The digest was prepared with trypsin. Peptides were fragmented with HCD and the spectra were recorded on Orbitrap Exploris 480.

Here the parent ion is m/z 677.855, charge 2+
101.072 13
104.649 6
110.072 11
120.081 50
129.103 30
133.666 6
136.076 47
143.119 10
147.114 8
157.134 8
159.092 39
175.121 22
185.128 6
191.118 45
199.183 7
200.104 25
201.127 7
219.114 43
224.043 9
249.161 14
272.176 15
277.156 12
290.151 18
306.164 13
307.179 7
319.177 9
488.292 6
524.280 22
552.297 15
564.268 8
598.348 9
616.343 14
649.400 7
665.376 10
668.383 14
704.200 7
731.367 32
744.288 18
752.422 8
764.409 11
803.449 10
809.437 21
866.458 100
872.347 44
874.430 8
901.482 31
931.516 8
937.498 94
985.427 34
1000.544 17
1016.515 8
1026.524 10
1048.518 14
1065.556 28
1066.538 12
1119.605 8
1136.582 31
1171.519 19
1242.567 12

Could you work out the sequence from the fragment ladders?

The precursor at m/z 677.855, charge 2+, has a neutral mass of 1353.695 Da.

From a start of water plus a proton (19.018), the y ions read from the C-terminal end:
y1 175.121: +156.103 = R
y2 306.164: +131.043 = M
y4 552.297: +246.133 = a mass that would fit F + V
y5 665.376: +113.079 = L/I
y6 752.422: +87.046 = S
y7 809.437: +57.015 = G
y8 866.458: +57.021 = G
y9 937.498: +71.040 = A
y10 1065.556: +128.058 = Q
y11 1136.582: +71.026 = A
What is left from the last y ion to MH+: 218.12 = a mass that would fit A + F

Stepping through the b ions from the N-terminus, beginning from a proton (1.007):
b2 219.114: +218.107 = a mass that would fit A + F
b3 290.151: +71.037 = A

These steps get as far as {218.107}AQAGGSL{246.133}MR, leaving the gaps open. L is written for L/I.

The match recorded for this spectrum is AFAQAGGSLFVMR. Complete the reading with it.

The gap of 218.107 is AF, calculated 218.106.
The gap of 246.133 is FV, calculated 246.137.
The whole peptide comes to 1353.686 Da, against 1353.695 measured.

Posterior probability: 99%
What each peak is: 175.121 is y1, 306.164 is y2, 552.297 is y4, 665.376 is y5, 752.422 is y6, 809.437 is y7, 866.458 is y8, 937.498 is y9, 1065.556 is y10, 1136.582 is y11, 219.114 is b2, 290.151 is b3, 1048.518 is y10-NH3, 524.280 is y10-H2O++, 191.118 is a2, 200.104 is internal-AQ, 101.072 is Imm-Q, 120.081 is Imm-F